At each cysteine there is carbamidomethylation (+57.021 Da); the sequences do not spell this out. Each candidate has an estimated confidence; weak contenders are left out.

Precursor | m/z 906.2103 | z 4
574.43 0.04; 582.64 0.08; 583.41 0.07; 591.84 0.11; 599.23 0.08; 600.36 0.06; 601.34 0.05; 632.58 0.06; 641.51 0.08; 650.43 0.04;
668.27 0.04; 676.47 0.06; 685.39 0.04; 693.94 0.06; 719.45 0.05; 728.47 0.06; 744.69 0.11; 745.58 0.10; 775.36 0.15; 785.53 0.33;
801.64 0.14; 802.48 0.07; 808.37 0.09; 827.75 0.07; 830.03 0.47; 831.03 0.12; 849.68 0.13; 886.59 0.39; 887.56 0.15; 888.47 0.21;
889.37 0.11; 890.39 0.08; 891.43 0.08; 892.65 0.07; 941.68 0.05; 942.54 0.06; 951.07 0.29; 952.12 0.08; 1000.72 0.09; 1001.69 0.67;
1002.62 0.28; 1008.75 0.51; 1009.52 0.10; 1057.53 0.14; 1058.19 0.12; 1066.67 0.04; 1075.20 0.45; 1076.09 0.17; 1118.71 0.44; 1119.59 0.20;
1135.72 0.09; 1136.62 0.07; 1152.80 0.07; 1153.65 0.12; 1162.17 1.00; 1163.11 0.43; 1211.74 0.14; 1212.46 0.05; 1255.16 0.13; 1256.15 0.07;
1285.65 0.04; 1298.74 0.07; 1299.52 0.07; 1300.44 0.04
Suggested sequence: LNSHFPSNESSVSSFTEIGIHLNAYFLETSK[Label:2H(4)]R[Label:13C(6)], 99%
Modifications: a SILAC label on K31 and a heavy SILAC label on R32; Chemical formula: C155[13C]6H239[2H]4N43O52; Precursor mass error: -0.7 ppm; Explained intensity: 52%; Source protein: Interferon-induced GTP-binding protein Mx2 (MX2, P20592); Precursor neutral mass: 3620.812 Da; Order not fixed by the main ion series: L1-F5, P6-E9, I20-H21, L22-R32
Annotation:
y11 2+ 676.47
y13 2+ 801.64
y14 2+ 830.03
y15 2+ 886.59
y16 2+ 951.07
y17 2+ 1001.69
y18 2+ 1075.20
y19 2+ 1118.71
y20 2+ 1162.17
y20 3+ 775.36
y21 2+ 1211.74
y21 3+ 808.37
y22 2+ 1255.16
y23 2+ 1298.74
y27 3+ 1008.75
b5 599.23
b12 2+ 650.43
b13 2+ 693.94

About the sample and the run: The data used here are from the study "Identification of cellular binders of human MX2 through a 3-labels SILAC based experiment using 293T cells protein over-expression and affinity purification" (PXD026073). The sample was sourced from Homo sapiens. Experimental condition: strain: 293T; material: cell lysate; extract: streptavidin affinity purification. Proteins were proteolysed with trypsin. The instrument in this experiment was LTQ Orbitrap Velos. Fragment masses are of low resolution, good to about 0.5 m/z.